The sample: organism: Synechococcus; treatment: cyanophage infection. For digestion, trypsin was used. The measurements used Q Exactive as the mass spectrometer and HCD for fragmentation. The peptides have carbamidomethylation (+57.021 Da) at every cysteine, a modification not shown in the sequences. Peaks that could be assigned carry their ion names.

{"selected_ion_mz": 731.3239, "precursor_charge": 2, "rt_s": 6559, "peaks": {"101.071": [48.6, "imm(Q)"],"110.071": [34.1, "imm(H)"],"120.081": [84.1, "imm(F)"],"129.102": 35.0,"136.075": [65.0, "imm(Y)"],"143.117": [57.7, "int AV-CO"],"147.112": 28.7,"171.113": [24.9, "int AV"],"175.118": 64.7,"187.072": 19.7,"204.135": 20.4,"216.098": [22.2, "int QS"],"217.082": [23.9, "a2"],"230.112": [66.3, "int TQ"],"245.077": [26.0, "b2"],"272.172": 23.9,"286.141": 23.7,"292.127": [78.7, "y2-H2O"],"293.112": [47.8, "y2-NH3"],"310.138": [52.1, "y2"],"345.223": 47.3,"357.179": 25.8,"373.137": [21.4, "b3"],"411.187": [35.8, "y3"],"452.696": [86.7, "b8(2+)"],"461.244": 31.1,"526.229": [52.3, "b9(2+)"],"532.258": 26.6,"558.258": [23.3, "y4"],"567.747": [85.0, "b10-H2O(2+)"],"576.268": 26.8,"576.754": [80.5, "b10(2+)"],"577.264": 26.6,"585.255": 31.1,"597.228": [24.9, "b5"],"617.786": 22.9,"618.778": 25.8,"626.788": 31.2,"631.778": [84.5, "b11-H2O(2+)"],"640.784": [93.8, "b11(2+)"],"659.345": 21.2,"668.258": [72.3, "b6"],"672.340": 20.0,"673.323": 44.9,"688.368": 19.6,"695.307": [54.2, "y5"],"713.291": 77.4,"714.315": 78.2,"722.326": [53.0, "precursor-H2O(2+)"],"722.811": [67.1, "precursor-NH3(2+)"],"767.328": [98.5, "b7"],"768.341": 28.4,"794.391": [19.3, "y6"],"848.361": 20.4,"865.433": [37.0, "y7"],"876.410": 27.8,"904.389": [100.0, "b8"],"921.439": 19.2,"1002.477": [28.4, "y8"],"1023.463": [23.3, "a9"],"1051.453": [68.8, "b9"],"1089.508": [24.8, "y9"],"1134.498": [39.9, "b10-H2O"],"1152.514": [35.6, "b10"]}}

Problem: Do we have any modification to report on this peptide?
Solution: No.

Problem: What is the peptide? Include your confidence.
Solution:
  DEQSHAVHFTQY, 0.99

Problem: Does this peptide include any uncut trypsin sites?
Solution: Missed sites: 0.

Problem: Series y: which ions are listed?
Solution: y2, y3, y4, y5, y6, y7, y8 and y9.

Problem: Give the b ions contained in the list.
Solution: b2, b3, b5, b6, b7, b8, b9, b10 and b11.